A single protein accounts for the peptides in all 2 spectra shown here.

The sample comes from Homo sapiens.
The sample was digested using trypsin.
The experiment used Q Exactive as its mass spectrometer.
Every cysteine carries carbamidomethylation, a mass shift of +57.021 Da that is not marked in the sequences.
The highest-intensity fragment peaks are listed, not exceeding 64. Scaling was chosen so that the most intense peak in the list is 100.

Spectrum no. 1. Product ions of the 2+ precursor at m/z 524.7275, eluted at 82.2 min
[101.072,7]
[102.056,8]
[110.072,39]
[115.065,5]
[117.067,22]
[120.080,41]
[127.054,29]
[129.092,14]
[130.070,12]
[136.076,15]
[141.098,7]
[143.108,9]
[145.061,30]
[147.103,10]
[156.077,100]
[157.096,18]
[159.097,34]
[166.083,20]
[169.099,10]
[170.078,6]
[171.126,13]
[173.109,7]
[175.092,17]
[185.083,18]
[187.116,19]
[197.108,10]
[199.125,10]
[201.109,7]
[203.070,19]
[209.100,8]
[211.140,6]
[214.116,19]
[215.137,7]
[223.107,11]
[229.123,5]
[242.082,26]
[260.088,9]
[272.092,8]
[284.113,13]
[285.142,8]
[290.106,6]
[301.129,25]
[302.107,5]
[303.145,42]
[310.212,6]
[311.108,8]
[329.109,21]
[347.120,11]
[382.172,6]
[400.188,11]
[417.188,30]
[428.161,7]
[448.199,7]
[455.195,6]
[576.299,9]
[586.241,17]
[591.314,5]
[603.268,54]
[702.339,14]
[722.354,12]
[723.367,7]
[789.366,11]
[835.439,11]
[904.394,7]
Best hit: GSDSVWNFH
Match confidence: 0.99
Interpreted peaks:
- 156.08: y1
- 303.15: y2
- 417.19: y3
- 603.27: y4
- 702.34: y5
- 789.37: y6
- 904.39: y7
- 145.06: b2
- 260.09: b3
- 347.12: b4
- 586.24: y4-NH3
- 329.11: b4-H2O
- 117.07: a2
- 301.13: int. WN
- 448.20: int. WNF
- 110.07: H immonium
- 120.08: F immonium

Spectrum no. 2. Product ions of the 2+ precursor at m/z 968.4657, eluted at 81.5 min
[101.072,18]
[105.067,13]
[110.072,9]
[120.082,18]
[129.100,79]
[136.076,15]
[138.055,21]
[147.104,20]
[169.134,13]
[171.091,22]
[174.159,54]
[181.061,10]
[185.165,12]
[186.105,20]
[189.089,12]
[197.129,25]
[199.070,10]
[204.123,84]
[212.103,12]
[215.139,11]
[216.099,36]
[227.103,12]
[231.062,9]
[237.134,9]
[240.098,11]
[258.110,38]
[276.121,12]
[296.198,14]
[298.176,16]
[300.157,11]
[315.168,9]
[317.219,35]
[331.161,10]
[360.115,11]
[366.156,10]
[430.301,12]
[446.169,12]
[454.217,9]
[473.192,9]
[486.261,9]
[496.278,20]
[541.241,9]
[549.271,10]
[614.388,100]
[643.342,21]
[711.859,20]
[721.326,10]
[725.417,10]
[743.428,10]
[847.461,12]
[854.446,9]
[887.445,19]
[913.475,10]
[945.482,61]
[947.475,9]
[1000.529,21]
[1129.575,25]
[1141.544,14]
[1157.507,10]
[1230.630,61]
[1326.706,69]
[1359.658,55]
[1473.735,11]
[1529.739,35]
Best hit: TSSMGLETEEQEPSIIGK
Match confidence: 0.99
Interpreted peaks:
- 317.22: y3
- 430.30: y4
- 614.39: y6
- 743.43: y7
- 1000.53: y9
- 1129.58: y10
- 1230.63: y11
- 1359.66: y12
- 1529.74: y14
- 189.09: b2
- 276.12: b3
- 725.42: y7-H2O
- 854.45: y8-NH3
- 258.11: b3-H2O
- 446.17: b5-H2O
- 298.18: int. PSI
- 300.16: int. GLE
- 101.07: Q immonium

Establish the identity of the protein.
Protein-glutamine gamma-glutamyltransferase E (TGM3, Q08188).

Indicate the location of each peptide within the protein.
GSDSVWNFH (323-331), TSSMGLETEEQEPSIIGK (469-486).

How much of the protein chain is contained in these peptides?
4% of the sequence (27 out of 693 residues).